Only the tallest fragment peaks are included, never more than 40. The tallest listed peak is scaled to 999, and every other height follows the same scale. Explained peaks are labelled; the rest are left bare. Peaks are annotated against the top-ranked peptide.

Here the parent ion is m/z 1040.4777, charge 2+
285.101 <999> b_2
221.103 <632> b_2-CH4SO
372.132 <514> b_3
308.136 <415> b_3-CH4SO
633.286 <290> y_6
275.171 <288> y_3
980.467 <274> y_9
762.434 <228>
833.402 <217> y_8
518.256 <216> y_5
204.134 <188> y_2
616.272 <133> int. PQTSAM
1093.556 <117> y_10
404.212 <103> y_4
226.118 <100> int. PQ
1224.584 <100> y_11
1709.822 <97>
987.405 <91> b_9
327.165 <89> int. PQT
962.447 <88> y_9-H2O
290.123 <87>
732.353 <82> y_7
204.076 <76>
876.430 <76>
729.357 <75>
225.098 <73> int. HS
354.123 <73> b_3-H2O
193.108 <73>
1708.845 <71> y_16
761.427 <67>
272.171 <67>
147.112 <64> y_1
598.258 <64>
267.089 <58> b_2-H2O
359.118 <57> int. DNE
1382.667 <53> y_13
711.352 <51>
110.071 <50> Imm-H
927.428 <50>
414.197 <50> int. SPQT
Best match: M[Oxidation]HSPQTSAMLFTVDNEAGK (99%)
Bond coverage: 14 of 18
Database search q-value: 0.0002
Measured neutral mass: 2078.941 Da

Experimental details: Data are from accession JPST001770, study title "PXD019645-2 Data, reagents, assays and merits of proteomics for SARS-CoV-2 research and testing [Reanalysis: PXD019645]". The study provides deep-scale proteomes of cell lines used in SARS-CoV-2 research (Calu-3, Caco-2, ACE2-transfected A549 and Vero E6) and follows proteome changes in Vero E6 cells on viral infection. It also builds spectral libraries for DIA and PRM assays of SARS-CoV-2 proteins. The peptides result from digestion with trypsin. The mass spectrometer used for acquisition was Orbitrap Fusion Lumos.